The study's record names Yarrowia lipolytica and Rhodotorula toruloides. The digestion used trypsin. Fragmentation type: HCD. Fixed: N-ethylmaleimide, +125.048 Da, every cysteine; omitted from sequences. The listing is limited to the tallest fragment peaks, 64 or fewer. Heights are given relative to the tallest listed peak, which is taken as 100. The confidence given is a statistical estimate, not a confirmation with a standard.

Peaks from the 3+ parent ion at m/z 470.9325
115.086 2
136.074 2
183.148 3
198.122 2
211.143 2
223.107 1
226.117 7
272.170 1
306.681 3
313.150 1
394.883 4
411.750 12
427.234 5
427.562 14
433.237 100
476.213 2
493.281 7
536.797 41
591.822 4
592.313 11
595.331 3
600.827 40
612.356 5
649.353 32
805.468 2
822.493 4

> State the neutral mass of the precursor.
In daltons, 1409.776, from (m/z − 1.00728) × 3.

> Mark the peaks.
272.170 y2 +PR, 612.356 y5 +PSR, 306.681 y5++, 822.493 y7 +PL, 411.750 y7++, 493.281 y8++ +Y, 536.797 y9++ +S, 600.827 y10++ +Q, 649.353 y11++ +P, 433.237 y11+++, 211.143 b2 +IP, 595.331 y5-NH3, 805.468 y7-NH3, 591.822 y10-H2O++, 592.313 y10-NH3++, 183.148 a2, 198.122 int(PQ-CO), 226.117 int(PQ), 313.150 int(PQS), 476.213 int(PQSY), 136.074 immonium Y

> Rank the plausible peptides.
1. IPQSYPLPSRPR	99%